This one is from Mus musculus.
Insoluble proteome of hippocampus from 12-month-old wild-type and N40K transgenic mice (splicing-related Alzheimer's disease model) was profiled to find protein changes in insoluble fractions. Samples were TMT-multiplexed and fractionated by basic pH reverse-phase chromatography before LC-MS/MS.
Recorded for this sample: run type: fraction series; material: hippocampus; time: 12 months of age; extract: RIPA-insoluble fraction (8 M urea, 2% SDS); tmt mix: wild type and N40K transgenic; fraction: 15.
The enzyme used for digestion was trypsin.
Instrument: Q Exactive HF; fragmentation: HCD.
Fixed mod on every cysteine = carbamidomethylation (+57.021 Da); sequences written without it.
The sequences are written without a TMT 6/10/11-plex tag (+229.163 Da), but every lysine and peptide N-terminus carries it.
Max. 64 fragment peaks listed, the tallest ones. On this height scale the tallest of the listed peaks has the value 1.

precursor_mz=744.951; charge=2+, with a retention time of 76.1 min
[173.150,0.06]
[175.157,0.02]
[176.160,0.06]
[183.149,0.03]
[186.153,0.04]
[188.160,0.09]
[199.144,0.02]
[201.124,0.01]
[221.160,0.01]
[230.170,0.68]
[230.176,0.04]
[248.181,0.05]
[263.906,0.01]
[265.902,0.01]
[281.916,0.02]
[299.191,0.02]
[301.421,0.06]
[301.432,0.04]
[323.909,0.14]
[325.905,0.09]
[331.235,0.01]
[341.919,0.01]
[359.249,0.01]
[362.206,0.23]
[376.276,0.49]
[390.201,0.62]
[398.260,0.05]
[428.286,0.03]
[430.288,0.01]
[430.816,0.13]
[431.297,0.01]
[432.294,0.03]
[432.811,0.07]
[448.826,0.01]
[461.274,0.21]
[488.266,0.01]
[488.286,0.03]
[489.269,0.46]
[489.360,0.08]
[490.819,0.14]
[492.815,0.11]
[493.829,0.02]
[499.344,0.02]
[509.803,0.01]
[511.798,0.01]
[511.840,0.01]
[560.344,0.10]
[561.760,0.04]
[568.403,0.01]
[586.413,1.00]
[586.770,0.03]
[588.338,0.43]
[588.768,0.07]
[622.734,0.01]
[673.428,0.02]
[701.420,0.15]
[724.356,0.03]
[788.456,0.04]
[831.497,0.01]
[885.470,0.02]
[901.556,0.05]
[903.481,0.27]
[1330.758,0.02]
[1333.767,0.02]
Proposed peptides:
1. CVVLSDPLK	almost certain
Mods: only the fixed ones
Formula: C61[13C]8H119N13[15N]2O18S
Share of listed intensity explained: 74%
Bonds covered: 8 of 8
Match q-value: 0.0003
Organism: Mus musculus
Order not fixed by the main ion series: none
Annotation: 199.144 (VV internal) | 201.124 (LS internal) | 230.170 (whole tag) | 359.249 (y1-NH3) | 362.206 (a1) | 376.276 (y1) | 390.201 (b1) | 461.274 (a2) | 489.269 (b2) | 489.360 (y2) | 560.344 (a3) | 568.403 (y3-H2O) | 586.413 (y3) | 588.338 (b3) | 673.428 (a4) | 701.420 (b4) | 788.456 (b5) | 885.470 (b6-H2O) | 901.556 (y6) | 903.481 (b6)